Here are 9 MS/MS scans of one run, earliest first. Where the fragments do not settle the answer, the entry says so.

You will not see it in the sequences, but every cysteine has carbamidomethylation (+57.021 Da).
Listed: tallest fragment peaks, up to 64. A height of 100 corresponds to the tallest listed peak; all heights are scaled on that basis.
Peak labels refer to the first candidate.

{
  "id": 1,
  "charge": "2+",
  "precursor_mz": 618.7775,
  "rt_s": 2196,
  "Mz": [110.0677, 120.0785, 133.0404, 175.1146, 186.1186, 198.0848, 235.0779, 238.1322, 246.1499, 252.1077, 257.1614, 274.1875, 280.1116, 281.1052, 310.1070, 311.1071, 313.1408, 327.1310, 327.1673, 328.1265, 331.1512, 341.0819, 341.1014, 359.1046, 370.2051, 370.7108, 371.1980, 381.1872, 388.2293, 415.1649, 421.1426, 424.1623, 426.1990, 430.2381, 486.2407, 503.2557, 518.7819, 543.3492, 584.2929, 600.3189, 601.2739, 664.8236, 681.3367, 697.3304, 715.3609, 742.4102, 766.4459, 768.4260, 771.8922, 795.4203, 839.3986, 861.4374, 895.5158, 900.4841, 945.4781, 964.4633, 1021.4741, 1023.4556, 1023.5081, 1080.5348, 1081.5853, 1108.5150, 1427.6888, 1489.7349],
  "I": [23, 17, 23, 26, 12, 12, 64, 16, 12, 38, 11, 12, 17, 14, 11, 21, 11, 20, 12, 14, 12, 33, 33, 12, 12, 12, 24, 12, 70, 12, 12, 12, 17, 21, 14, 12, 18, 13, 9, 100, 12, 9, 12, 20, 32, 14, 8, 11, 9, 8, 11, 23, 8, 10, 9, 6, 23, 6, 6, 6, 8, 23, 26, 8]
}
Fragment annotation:
  600.3189 y5
  388.2293 y3
  371.1980 y3-NH3
  861.4374 y7
  327.1310 int NPD
  697.3304 y6-NH3
  120.0785 immonium F
  426.1990 int PDNV
  503.2557 y4
  274.1875 y2
  198.0848 b2-H2O
  359.1046 b3-NH3
  257.1614 y2-NH3
Matches:
* QSCFNPDNVR: 0.99

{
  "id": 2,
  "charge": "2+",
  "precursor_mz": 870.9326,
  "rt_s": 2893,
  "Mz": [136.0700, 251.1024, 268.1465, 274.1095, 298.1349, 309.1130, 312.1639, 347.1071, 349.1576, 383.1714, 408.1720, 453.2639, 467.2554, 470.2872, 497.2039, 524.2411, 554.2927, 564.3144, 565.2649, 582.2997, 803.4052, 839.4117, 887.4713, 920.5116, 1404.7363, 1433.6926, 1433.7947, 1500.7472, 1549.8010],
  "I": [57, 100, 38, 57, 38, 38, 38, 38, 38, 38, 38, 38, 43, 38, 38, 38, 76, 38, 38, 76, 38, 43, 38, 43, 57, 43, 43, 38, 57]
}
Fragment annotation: nothing assigned
Matches: no peptide assigned

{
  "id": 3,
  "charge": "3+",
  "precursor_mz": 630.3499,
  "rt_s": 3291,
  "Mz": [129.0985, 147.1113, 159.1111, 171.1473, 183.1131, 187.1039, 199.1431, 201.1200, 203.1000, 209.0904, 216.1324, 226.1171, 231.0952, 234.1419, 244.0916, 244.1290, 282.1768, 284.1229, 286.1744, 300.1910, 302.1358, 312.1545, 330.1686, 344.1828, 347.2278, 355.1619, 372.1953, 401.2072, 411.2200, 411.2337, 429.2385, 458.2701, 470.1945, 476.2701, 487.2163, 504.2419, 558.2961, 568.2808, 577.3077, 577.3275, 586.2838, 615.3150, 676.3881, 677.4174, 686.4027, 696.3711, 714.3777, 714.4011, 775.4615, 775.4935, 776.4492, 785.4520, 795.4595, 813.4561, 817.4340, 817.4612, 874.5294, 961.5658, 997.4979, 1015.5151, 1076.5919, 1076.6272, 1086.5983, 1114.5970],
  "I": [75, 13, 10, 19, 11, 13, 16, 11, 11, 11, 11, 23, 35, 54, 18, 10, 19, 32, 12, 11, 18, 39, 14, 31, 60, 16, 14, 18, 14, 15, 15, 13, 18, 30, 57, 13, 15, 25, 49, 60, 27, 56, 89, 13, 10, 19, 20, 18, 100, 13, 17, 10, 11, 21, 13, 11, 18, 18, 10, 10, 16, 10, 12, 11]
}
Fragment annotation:
  775.4615 y7
  676.3881 y6
  347.2278 y3
  577.3275 y5
  487.2163 b4
  615.3150 b5
  234.1419 y2
  312.1545 int VTE-H2O
  344.1828 int TEL
  476.2701 y4
  226.1171 b2-NH3
  813.4561 b7
  714.3777 b6
  696.3711 b6-H2O
  470.1945 b4-NH3
  961.5658 y9
  302.1358 int VDS
  874.5294 y8
  401.2072 int VVDS
  355.1619 b3-NH3
  199.1431 int VV
  1076.5919 y10
  429.2385 int VVTE
  372.1953 b3
  330.1686 int VTE
  147.1113 y1
  458.2701 y4-H2O
  1114.5970 b10
  216.1324 y2-H2O
  300.1910 int VVT
  785.4520 a7
  997.4979 b9-H2O
  1015.5151 b9
  244.1290 int DK
Matches:
* KNEDKVVDSVVVTELSK: 0.99

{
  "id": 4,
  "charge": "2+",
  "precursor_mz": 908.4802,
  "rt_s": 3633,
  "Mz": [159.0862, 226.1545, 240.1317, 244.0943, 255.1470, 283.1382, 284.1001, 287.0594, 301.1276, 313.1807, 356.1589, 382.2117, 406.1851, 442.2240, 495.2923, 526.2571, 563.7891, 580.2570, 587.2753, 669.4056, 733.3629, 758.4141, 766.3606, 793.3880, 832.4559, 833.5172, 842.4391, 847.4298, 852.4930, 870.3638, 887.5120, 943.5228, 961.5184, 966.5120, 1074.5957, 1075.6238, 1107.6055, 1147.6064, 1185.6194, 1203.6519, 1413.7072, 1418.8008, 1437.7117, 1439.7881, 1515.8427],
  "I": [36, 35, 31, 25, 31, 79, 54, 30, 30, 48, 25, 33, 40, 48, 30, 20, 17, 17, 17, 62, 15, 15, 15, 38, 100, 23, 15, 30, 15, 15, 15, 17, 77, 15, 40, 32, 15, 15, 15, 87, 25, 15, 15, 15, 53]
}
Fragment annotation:
  832.4559 y7
  1203.6519 y10
  283.1382 int PGQ
  961.5184 y8
  669.4056 y6
  284.1001 b2-NH3
  1515.8427 y13
  1074.5957 y9
  382.2117 int PGQV
  301.1276 b2
  495.2923 int PGQVL
  758.4141 y13^2
  1185.6194 y10-H2O
Matches:
* WNPSKEIEYPGQVLR: 0.90

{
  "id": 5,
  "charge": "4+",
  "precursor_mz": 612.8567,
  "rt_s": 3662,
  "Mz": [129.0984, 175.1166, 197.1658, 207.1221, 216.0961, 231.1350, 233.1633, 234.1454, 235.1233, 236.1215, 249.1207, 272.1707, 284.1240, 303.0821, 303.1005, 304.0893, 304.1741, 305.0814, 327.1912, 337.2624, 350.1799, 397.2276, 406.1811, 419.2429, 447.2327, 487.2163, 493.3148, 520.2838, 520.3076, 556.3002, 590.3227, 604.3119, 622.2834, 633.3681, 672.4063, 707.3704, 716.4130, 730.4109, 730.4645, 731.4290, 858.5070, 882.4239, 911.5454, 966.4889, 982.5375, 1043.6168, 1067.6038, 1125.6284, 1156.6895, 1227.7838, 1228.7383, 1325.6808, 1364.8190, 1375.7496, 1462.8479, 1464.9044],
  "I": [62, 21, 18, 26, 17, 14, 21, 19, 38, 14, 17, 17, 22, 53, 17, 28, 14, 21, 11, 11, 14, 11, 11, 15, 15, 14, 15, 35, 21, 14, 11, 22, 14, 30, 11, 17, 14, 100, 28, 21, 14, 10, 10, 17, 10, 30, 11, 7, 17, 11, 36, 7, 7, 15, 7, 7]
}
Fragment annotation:
  730.4109 y6
  520.2838 y4
  633.3681 y5
  1043.6168 y9
  731.4290 y13^2
  175.1166 y1
  1156.6895 y10
  272.1707 y2
  419.2429 y3
  858.5070 y7
  337.2624 b3-H2O
  406.1811 int GNPH
  1067.6038 b10-NH3
Matches:
* KIIFTNVGNPHALGQKPLTFPR: 0.90

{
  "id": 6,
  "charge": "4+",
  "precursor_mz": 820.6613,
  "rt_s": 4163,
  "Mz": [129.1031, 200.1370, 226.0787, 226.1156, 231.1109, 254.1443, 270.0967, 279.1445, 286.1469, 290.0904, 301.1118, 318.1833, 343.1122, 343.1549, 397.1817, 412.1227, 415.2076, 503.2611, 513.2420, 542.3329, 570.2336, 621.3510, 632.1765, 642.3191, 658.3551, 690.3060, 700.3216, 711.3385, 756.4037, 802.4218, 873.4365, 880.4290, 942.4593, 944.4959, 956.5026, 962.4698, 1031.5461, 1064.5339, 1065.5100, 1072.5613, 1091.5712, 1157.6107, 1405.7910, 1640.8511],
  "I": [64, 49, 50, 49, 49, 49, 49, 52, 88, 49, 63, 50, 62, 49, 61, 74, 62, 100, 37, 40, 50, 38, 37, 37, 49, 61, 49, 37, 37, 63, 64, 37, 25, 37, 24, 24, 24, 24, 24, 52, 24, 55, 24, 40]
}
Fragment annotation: nothing assigned
Matches: no peptide assigned

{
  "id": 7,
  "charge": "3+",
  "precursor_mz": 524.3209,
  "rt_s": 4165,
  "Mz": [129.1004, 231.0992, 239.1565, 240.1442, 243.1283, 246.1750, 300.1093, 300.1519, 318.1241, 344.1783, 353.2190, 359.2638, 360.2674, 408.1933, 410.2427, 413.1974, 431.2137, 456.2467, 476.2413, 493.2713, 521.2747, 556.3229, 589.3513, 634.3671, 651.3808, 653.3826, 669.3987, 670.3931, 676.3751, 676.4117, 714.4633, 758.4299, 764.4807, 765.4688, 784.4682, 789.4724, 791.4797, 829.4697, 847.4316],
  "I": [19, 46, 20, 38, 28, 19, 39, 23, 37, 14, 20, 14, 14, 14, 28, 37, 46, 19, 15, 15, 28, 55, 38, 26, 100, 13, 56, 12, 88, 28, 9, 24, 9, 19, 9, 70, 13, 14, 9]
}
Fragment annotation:
  651.3808 b6-H2O
  676.3751 y6
  789.4724 y7
  669.3987 b6
  431.2137 int LSTE
  589.3513 y5
  410.2427 b4-NH3
  300.1519 int GIE
  129.1004 y1-H2O
  344.1783 int TEI
  359.2638 y3
  764.4807 b7-H2O
Matches:
* QKGIELILSTEIVK: 0.90

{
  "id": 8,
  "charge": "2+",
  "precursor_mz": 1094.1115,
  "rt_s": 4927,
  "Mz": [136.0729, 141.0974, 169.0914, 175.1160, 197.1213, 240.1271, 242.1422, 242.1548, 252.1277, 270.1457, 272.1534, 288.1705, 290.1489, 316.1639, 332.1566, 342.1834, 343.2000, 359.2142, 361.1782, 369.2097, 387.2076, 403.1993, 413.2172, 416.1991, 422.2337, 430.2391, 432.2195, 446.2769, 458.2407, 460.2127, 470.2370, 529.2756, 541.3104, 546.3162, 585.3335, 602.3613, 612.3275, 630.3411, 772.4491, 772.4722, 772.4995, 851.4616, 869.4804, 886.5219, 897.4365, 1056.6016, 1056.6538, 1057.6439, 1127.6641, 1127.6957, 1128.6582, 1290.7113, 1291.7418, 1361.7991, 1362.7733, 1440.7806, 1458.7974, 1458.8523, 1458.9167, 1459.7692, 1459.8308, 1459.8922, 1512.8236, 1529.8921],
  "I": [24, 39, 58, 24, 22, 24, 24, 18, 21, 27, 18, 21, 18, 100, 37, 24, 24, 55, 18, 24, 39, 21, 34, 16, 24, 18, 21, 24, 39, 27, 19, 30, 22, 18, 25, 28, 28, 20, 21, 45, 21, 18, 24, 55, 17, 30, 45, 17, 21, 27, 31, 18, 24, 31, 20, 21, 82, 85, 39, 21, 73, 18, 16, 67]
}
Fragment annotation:
  316.1639 int PAF
  1458.7974 y15
  886.5219 y9
  772.4722 y8
  1056.6016 y11
  602.3613 y6
  270.1457 int TPA
  585.3335 y6-NH3
  136.0729 immonium Y
  175.1160 y1
  343.2000 b4
  422.2337 b5-H2O
  446.2769 y4
  869.4804 y9-NH3
  403.1993 int APAY
  1127.6641 y12
  1440.7806 y15-H2O
  1290.7113 y13
  290.1489 int AFA
  1512.8236 y16-NH3
Matches:
* AAVTPAFAPAYAGINGLGVSLAR: 0.90

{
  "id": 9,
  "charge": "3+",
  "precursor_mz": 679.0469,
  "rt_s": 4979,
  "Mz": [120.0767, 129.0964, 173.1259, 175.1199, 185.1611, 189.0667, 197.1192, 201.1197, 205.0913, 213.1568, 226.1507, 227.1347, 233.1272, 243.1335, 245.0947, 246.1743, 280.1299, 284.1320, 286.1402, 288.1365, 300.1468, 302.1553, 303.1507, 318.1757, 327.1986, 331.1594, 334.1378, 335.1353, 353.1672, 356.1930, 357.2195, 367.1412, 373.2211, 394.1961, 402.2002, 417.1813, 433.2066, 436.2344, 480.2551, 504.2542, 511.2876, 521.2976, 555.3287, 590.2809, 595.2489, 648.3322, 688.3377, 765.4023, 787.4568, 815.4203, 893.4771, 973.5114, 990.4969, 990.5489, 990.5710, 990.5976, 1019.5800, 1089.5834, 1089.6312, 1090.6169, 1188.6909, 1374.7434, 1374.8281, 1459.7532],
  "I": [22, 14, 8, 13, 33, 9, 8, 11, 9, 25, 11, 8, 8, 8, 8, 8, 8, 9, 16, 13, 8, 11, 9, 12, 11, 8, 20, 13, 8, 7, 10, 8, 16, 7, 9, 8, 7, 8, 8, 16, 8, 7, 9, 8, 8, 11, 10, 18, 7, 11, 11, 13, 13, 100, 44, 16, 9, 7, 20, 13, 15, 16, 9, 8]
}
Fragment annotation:
  990.5489 y8
  213.1568 b2
  765.4023 y6
  1374.7434 y12
  286.1402 int GEV
  1188.6909 y10
  175.1199 y1
  288.1365 int VMG
  973.5114 y8-NH3
  893.4771 y7
  302.1553 int MGL
  436.2344 y3
  1089.5834 y9
Matches:
* IVMGLFGEVVPKTVENFR: 0.99

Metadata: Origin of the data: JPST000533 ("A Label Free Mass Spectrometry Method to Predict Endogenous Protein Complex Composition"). Source organism: Arabidopsis thaliana. Protein correlation profiling of native soluble leaf extracts from Arabidopsis to predict the composition of endogenous protein complexes. RuBisCO-depleted cytosol-enriched extracts from two biological replicates were separated by size exclusion and ion exchange chromatography, and each fraction was analysed by label-free LC-MS/MS; elution profiles were clustered to predict complexes. Leaf soluble proteins enriched by differential centrifugation, RuBisCO depleted, native SEC or mixed-bed IEX fractionation; fractions acetone precipitated, urea denatured, trypsin digested; label-free LC-MS/MS on TripleTOF 5600 (profiling) or Q Exactive (mutant SEC, CoIP). Protein cleavage by trypsin.